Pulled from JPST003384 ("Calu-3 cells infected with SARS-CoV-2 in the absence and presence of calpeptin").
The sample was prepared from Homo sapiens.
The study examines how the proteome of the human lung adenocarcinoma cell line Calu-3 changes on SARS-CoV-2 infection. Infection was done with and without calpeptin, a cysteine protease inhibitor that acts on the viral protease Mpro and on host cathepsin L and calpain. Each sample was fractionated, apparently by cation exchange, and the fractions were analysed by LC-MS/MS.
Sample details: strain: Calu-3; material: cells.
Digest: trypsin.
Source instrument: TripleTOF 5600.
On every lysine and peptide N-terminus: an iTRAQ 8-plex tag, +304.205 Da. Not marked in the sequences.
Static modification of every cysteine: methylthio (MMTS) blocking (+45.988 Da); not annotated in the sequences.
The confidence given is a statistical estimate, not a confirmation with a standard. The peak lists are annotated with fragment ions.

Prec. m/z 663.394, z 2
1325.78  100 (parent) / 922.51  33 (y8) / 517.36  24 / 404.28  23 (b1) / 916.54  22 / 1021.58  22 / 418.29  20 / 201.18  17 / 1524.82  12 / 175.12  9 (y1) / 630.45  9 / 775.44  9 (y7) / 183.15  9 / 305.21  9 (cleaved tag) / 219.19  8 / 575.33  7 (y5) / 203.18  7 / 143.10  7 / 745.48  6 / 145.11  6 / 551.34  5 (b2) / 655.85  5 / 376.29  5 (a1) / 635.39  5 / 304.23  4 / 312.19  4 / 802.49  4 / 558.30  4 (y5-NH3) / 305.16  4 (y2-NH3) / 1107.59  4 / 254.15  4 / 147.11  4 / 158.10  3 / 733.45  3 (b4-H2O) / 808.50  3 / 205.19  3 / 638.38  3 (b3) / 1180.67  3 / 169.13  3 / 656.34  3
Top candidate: VFSIGPVFR [99%]
Elemental formula: C57[13C]7H100N15[15N]O14
Share of listed intensity explained: 49%
Bonds covered: 5 of 8
Species: Homo sapiens
Neutral mass: 1324.773 Da
Order not shown by the fragments: G5-F8